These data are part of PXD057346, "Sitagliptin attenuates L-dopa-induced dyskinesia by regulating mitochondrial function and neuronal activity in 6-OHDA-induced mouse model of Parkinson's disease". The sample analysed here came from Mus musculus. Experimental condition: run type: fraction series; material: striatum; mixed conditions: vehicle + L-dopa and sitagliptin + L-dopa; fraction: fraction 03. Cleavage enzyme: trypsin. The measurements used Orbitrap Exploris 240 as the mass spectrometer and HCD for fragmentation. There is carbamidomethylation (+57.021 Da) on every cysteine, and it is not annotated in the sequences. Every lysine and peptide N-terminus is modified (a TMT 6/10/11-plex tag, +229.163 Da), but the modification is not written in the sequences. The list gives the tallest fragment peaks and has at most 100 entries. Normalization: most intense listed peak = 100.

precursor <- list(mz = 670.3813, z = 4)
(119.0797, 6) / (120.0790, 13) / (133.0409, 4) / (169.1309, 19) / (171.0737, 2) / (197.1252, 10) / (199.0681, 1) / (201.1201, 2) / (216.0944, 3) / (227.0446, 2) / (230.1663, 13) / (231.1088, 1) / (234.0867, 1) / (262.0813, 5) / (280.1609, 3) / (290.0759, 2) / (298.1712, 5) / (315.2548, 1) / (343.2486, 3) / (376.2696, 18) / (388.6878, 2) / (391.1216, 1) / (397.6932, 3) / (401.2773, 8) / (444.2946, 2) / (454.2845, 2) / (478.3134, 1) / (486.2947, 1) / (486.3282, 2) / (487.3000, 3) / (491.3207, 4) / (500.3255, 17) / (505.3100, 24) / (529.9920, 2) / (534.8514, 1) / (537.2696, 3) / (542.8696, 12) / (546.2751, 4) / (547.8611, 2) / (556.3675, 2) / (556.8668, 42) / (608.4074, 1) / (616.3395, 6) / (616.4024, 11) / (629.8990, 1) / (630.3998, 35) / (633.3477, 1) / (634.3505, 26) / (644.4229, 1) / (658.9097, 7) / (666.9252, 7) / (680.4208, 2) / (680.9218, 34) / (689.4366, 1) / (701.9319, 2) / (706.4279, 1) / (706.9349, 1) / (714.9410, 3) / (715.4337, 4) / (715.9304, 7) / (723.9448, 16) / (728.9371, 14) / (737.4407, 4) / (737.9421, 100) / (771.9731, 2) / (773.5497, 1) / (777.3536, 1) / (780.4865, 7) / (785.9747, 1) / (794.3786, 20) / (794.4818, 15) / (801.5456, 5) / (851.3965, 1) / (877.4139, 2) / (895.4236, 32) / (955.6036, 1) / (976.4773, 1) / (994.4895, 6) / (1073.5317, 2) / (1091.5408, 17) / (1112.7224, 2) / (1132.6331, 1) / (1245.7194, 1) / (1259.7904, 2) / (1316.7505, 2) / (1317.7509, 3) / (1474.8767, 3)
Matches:
* LTKPTLFTNIPVTCEEK: 0.99
Cleavages seen: 15 of 16 | Protein match: Trafficking protein particle complex subunit 13 (Trappc13, Q3TIR1) | Position in protein: 19-35 | Organism: Mus musculus | Precursor neutral mass: 2677.496 Da
Peak identities: b9++ at 737.9421, b6++ at 556.8668, b7++ at 630.3998, b8++ at 680.9218, y5+ at 895.4236, y3+ at 634.3505, y2+ at 505.3100, y4+ at 794.3786, internal-PV-CO at 169.1309, y1+ at 376.2696, y7+ at 1091.5408, b5++ at 500.3255, b10++ at 794.4818, b9-H2O++ at 728.9371, tag ion at 230.1663, Imm-F at 120.0790, internal-PV at 197.1252, b3++ at 401.2773, y6+ at 994.4895, y3-H2O+ at 616.3395, internal-TC at 262.0813, b3+ at 801.5456, internal-PVT at 298.1712, b5-H2O++ at 491.3207, y7++ at 546.2751, Imm-C(cam) at 133.0409, b1+ at 343.2486, y2-H2O+ at 487.3000, y4++ at 397.6932, internal-PVT-H2O at 280.1609, y7-H2O++ at 537.2696, internal-TN at 216.0944, b9+ at 1474.8767, y5-H2O+ at 877.4139, y7-H2O+ at 1073.5317, internal-CE at 290.0759, b6-H2O++ at 547.8611, b2+ at 444.2946, y4-H2O++ at 388.6878, b6+ at 1112.7224, b7+ at 1259.7904, internal-VT at 201.1201, y4-NH3+ at 777.3536, a1+ at 315.2548, internal-TCE at 391.1216, b10-NH3++ at 785.9747, internal-TC-CO at 234.0867, y6-H2O+ at 976.4773, a3+ at 773.5497